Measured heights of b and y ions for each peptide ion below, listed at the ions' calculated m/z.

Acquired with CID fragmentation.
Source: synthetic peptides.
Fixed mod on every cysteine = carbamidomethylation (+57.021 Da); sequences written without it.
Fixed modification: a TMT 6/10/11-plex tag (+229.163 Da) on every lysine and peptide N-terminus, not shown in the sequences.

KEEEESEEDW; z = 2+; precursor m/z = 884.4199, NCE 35
```text
552.3029  8% [b5 2+]
587.4281  2% [b1]
595.8189  4% [b6 2+]
660.3402  17% [b7 2+]
716.4707  3% [b2]
724.8615  23% [b8 2+]
782.3749  100% [b9 2+]
845.5133  3% [b3]
974.5559  2% [b4]
1103.5985  3% [b5]
1190.6305  1% [b6]
1319.6731  2% [b7]
```

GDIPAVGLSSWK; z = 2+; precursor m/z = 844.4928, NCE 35
```text
287.1917  3% [b1]
376.2757  20% [y1]
402.2186  100% [b2]
515.3027  48% [b3]
562.3550  8% [y2]
587.3451  5% [y9 2+]
612.3555  4% [b4]
649.3871  10% [y3]
683.3926  16% [b5]
701.4006  1% [y11 2+]
736.4191  19% [y4]
782.4610  30% [b6]
849.5032  4% [y5]
906.5247  39% [y6]
952.5665  12% [b8]
1005.5930  12% [y7]
1039.5985  6% [b9]
1076.6301  5% [y8]
1126.6306  5% [b10]
1173.6830  96% [y9]
1286.7670  32% [y10]
1312.7098  9% [b11]
1401.7939  3% [y11]
```

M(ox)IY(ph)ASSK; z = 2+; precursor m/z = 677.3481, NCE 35
```text
376.2757  100% [y1]
377.2056  39% [b1]
463.3078  19% [y2]
489.2490  2% [y6 2+]
490.2897  10% [b2]
550.3398  14% [y3]
621.3769  18% [y4]
733.3193  8% [b3]
804.3564  7% [b4]
864.4066  24% [y5]
891.3885  7% [b5]
977.4906  65% [y6]
978.4205  30% [b6]
```

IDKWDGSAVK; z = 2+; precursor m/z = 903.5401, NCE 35
```text
343.2543  8% [b1]
345.7210  1% [y5 2+]
376.2757  59% [y1]
458.2812  14% [b2]
475.3441  6% [y2]
546.3813  2% [y3]
558.8263  14% [b5 2+]
587.3370  1% [b6 2+]
630.8531  5% [b7 2+]
633.4133  5% [y4]
674.9031  58% [y8 2+]
690.4348  98% [y5]
715.9058  12% [b9 2+]
732.4166  5% [y9 2+]
805.4617  12% [y6]
815.5391  20% [b3]
991.5410  9% [y7]
1001.6184  8% [b4]
1116.6454  100% [b5]
1173.6669  1% [b6]
1260.6989  3% [b7]
1331.7360  11% [b8]
1348.7990  15% [y8]
1430.8044  20% [b9]
1463.8258  7% [y9]
```

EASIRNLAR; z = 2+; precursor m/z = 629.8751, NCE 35
```text
246.1561  2% [y2]
315.1957  2% [y5 2+]
359.2401  33% [y3]
371.7378  1% [y6 2+]
393.7372  7% [b5 2+]
415.2538  2% [y7 2+]
430.2499  10% [b2]
450.7587  100% [b6 2+]
473.2831  24% [y4]
507.3007  8% [b7 2+]
517.2819  13% [b3]
542.8193  31% [b8 2+]
742.4683  2% [y6]
786.4671  12% [b5]
829.5002  3% [y7]
900.5374  31% [y8]
1013.5941  3% [b7]
1084.6312  60% [b8]
```

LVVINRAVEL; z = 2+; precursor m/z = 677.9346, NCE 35
```text
343.2543  36% [b1]
442.3227  30% [b2]
462.8132  23% [b6 2+]
498.3318  15% [b7 2+]
506.8111  3% [y9 2+]
541.3911  32% [b3]
547.8660  29% [b8 2+]
587.3511  4% [y5]
612.3873  100% [b9 2+]
654.4752  31% [b4]
701.3940  11% [y6]
768.5181  8% [b5]
814.4781  25% [y7]
913.5466  46% [y8]
924.6192  1% [b6]
995.6563  4% [b7]
1012.6149  75% [y9]
1094.7247  8% [b8]
```

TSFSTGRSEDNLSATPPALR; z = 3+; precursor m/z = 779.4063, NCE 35
```text
331.2179  2% [b1]
418.2499  3% [b2]
456.2929  2% [y4]
483.7639  6% [b7 2+]
527.2800  2% [b8 2+]
553.3456  13% [y5]
565.3184  4% [b3]
577.8118  5% [y11 2+]
591.8013  7% [b9 2+]
642.3331  1% [y12 2+]
649.3147  100% [b10 2+]
652.3503  4% [b4]
654.3933  6% [y6]
706.3362  13% [b11 2+]
725.4304  9% [y7]
753.3980  4% [b5]
762.8782  8% [b12 2+]
763.8997  2% [y14 2+]
792.4105  3% [y15 2+]
806.3942  8% [b13 2+]
810.4195  3% [b6]
812.4625  15% [y8]
841.9128  10% [b14 2+]
842.9343  3% [y16 2+]
886.4503  6% [y17 2+]
892.4366  19% [b15 2+]
925.5466  5% [y9]
940.9630  1% [b16 2+]
959.9845  6% [y18 2+]
989.4894  2% [b17 2+]
1003.5005  11% [y19 2+]
1025.0079  9% [b18 2+]
1039.5895  44% [y10]
1081.5499  11% [b19 2+]
1154.6165  4% [y11]
1370.6910  2% [y13]
1783.8660  1% [b15]
```

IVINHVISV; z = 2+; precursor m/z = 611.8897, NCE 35
```text
318.2024  1% [y3]
403.7579  56% [b5 2+]
453.2921  100% [b6 2+]
509.8342  98% [b7 2+]
553.3502  20% [b8 2+]
554.3297  11% [y5]
555.4067  2% [b3]
669.4497  9% [b4]
806.5086  6% [b5]
905.5770  6% [b6]
```

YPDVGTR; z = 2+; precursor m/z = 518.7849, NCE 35
```text
175.1190  2% [y1]
393.2336  11% [b1]
432.2565  100% [y4]
605.3132  98% [b3]
644.3362  11% [y6]
704.3817  4% [b4]
761.4031  3% [b5]
862.4508  3% [b6]
```

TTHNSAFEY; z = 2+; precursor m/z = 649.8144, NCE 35
```text
311.1237  2% [y2]
342.1873  4% [b4 2+]
385.7034  12% [b5 2+]
421.2219  28% [b6 2+]
432.2656  2% [b2]
458.1922  4% [y3]
494.7561  36% [b7 2+]
529.2293  1% [y4]
559.2774  100% [b8 2+]
569.3245  7% [b3]
616.2613  3% [y5]
683.3674  6% [b4]
730.3043  1% [y6]
770.3994  5% [b5]
841.4365  19% [b6]
988.5049  10% [b7]
```

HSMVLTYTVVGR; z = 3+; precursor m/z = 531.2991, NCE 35
```text
175.1190  10% [y1]
215.6423  4% [y4 2+]
227.6342  4% [b2 2+]
232.1404  18% [y2]
293.1544  12% [b3 2+]
331.2088  63% [y3]
342.6887  100% [b4 2+]
347.6978  18% [y6 2+]
367.2291  8% [b1]
398.2216  16% [y7 2+]
399.2307  61% [b5 2+]
430.2773  73% [y4]
449.7545  84% [b6 2+]
454.2611  8% [b2]
454.7636  22% [y8 2+]
504.2979  22% [y9 2+]
581.8101  55% [b8 2+]
585.3016  37% [b3]
613.3341  8% [y11 2+]
631.3442  29% [b9 2+]
680.8785  67% [b10 2+]
684.3701  65% [b4]
694.3882  84% [y6]
709.3892  33% [b11 2+]
795.4359  61% [y7]
797.4541  31% [b5]
898.5018  10% [b6]
908.5200  18% [y8]
1007.5884  2% [y9]
```

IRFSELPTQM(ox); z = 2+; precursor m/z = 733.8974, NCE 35
```text
492.2122  22% [y4]
536.8213  6% [b7 2+]
587.3451  6% [b8 2+]
605.2963  6% [y5]
651.3744  100% [b9 2+]
862.4984  17% [b5]
975.5825  56% [b6]
1173.6830  6% [b8]
```

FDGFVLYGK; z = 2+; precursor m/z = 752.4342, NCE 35
```text
376.2757  23% [y1]
377.2386  18% [b1]
433.2972  41% [y2]
492.2656  98% [b2]
549.2870  12% [b3]
596.3605  57% [y3]
696.3555  48% [b4]
709.4446  87% [y4]
795.4238  49% [b5]
808.5130  32% [y5]
908.5079  52% [b6]
955.5814  10% [y6]
1012.6029  100% [y7]
1071.5713  24% [b7]
1127.6299  28% [y8]
1128.5928  22% [b8]
```